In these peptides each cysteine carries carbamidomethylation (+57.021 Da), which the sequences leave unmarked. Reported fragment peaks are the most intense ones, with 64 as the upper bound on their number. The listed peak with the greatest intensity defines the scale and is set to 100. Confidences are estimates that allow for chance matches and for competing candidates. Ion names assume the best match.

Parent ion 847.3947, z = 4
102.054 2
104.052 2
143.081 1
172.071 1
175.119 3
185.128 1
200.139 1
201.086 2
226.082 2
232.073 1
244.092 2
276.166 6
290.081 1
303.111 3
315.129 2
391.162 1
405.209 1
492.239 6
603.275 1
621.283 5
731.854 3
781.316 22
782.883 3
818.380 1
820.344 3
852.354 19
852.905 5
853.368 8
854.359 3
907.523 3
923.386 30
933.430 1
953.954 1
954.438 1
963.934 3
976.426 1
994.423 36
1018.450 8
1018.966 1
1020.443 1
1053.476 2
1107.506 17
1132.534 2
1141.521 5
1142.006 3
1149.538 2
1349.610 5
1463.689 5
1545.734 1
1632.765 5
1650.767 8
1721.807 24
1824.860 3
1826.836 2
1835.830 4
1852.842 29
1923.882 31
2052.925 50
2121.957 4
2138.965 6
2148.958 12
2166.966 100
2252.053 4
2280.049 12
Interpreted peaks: {"102.05": "imm(E)", "104.05": "imm(M)", "143.08": "int(AA)", "172.07": "b2", "175.12": "y1", "185.13": "int(LA)", "201.09": "int(AE)", "226.08": "int(EN-18)", "232.07": "int(AC)", "244.09": "int(EN)", "276.17": "y2", "290.08": "int(CE)", "303.11": "b3", "315.13": "int(AEN)", "391.16": "y6^2", "405.21": "y3", "492.24": "y4", "603.28": "y5-18", "621.28": "y5", "731.85": "b13^2", "781.32": "y6", "820.34": "b7", "852.35": "y7", "923.39": "y8", "994.42": "y9", "1018.45": "b9", "1107.51": "y10", "1349.61": "b12", "1463.69": "y13", "1545.73": "b14-18", "1632.77": "b15-18", "1650.77": "b15", "1721.81": "b16", "1824.86": "a17", "1835.83": "b17-17", "1852.84": "b17", "1923.88": "b18", "2052.93": "b19", "2138.97": "a20", "2148.96": "b20-18", "2166.97": "b20", "2252.05": "a21", "2280.05": "b21"}
Matches:
#1 NGMEMTRPTPPHLTSAMAENILAAACESETR: 99%
Mods: only the fixed ones
Calculated mass: 3385.5523 Da
Precursor mass error: -0.8 ppm
Cleavages seen: 22 of 30
Measured neutral mass: 3385.550 Da
Order not fixed by the main ion series: N1-G2, E4-R7, P8-T9, P10-H12, T14-S15

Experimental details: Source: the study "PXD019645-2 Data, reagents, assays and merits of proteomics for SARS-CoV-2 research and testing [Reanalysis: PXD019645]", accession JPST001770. Cell line proteomes, deep-scale with peptide fractionation; LC-MS/MS on an Orbitrap Fusion Lumos; reanalysed with MaxQuant. Digest: trypsin. Measured on Orbitrap Fusion Lumos.